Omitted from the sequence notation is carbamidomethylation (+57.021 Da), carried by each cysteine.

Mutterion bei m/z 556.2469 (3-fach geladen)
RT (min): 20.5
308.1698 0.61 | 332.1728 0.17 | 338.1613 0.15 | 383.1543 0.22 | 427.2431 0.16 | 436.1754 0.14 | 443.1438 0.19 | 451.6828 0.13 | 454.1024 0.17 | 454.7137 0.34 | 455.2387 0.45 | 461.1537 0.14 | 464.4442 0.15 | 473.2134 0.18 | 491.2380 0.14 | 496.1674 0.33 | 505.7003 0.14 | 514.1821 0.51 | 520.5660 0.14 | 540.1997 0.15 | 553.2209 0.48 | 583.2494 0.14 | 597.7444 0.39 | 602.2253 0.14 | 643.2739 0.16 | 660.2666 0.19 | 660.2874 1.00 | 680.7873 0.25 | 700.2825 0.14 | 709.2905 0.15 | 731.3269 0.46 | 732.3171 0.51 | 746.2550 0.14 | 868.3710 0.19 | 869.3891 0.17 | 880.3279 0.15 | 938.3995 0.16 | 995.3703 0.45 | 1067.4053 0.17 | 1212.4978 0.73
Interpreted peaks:
b3	308.1698
a4	427.2431
int. PDDD	443.1438
b4	455.2387
int. PCSHA	553.2209
y11-H2O 2+	597.7444
y6	660.2874
y7	731.3269
y8	868.3710
y9-NH3	938.3995
y11	1212.4978
Interpretation: GHLFPCSHAPDDDAK
Assignment confidence: strong, 90%
Other candidates: nothing close
Monoisotopic mass: 1665.7206 Da | Share of listed intensity explained: 45% | Bonds covered: 5 of 14 | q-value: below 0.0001 | Measured neutral mass: 1665.719 Da

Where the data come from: Whole fluids stacked on NuPAGE gel and in-gel trypsin digested; HPLC fractions digested in solution. nanoLC on Aurora C18 column with 120 min (fluids) or 40 min (fractions) gradient, timsTOF Pro PASEF DDA. Proteins were proteolysed with trypsin. Mass spectrometer: timsTOF Pro.